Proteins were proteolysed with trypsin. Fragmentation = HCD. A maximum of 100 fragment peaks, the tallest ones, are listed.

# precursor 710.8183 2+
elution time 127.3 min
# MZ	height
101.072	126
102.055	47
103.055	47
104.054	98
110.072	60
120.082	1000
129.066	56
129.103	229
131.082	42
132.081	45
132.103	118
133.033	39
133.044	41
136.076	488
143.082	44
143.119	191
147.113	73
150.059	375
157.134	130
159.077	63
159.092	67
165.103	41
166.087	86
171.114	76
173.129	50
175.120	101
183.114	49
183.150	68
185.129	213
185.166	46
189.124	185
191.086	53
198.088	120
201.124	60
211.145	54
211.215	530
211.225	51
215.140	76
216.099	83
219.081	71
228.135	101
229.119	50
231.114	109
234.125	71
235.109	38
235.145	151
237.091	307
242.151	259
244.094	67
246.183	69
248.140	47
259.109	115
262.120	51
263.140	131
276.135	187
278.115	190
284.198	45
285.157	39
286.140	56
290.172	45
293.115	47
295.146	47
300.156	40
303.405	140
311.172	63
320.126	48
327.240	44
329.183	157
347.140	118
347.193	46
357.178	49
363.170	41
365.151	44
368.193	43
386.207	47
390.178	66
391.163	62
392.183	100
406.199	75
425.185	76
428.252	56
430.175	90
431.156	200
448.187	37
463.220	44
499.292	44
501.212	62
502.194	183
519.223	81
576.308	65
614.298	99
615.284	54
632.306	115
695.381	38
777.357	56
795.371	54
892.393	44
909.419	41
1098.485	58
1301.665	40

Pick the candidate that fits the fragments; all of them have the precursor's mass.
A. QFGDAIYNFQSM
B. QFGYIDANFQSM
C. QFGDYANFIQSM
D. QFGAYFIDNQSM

Which one? A, QFGDAIYNFQSM. Totals of matched b and y ions: 9 for A, 6 for B, 5 for C and 4 for D.

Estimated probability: 99%
Fragment assignments: 120.082 -> imm F; 136.076 -> imm Y; 150.059 -> y1; 237.091 -> y2; 431.156 -> b4-17; 276.135 -> b2; 502.194 -> b5-17; 101.072 -> a1; 347.140 -> y3-18; 259.109 -> b2-17; 632.306 -> b6; 614.298 -> b6-18; 104.054 -> imm M; 430.175 -> b4-18; 519.223 -> b5; 425.185 -> int YNF; 219.081 -> y2-18; 244.094 -> int GDA; 390.178 -> int NFQ; 501.212 -> b5-18; 391.163 -> int FGDA; 777.357 -> b7-18; 795.371 -> b7; 615.284 -> b6-17; 357.178 -> int GDAI; 320.126 -> int FGD; 248.140 -> a2; 892.393 -> b8-17; 463.220 -> int DAIY; 365.151 -> y3; 909.419 -> b8; 363.170 -> int FQS; 300.156 -> int DAI; 448.187 -> b4